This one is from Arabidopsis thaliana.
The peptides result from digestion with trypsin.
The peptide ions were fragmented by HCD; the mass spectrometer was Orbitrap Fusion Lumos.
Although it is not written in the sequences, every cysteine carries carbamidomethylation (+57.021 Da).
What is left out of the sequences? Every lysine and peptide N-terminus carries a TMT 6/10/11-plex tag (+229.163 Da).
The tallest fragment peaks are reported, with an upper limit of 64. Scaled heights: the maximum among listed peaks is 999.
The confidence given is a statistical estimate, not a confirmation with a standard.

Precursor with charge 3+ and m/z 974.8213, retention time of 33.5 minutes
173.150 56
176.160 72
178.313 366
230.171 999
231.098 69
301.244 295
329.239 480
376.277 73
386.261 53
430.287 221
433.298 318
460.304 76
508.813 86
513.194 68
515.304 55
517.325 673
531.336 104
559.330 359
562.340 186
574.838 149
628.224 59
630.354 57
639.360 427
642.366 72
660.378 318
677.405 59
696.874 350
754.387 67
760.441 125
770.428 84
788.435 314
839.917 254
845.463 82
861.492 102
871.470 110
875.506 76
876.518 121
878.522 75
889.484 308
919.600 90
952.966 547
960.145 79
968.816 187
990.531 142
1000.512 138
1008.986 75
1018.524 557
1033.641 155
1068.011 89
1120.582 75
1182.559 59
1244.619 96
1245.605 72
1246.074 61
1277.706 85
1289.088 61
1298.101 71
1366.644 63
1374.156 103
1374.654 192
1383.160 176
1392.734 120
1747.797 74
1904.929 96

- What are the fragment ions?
  y1 +K 376.277
y2 +G 433.298
y3 +E 562.340
y4 +K 919.600
y4 2+ 460.304
y5 +N 1033.641
y5 2+ 517.325
y6 2+ +D 574.838
y7 +E 1277.706
y7 2+ 639.360
y8 +D 1392.734
y8 2+ 696.874
y9 2+ +D 754.387
y11 2+ +GN 839.917
y13 +PE 1904.929
y13 2+ 952.966
y15 2+ +TE 1068.011
y17 2+ +TQ 1182.559
b1 +V 329.239
b2 +T 430.287
b3 +E 559.330
b4 +T 660.378
b5 +Q 788.435
b6 +T 889.484
b7 +E 1018.524
b9 +PE 1244.619
y5-NH3 2+ 508.813
y7-H2O 2+ 630.354
y19-NH3 2+ 1289.088
b4-H2O 642.366
b5-H2O 770.428
b6-H2O 871.470
b7-H2O 1000.512
a1 301.244
a3 531.336
a5 760.441
a6 861.492
a7 990.531
parent-H2O 3+ 968.816
internal TE 231.098
internal PEGND 513.194
internal PEGNDD 628.224
cleaved tag 230.171

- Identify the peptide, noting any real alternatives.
  VTETQTEPEGNDDEDNKEGK (almost certain, 99%)

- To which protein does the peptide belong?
  Probable zinc metalloprotease EGY2, chloroplastic (EGY2, Q9FFK3), residues 65 to 84 (shared; other genes: 3).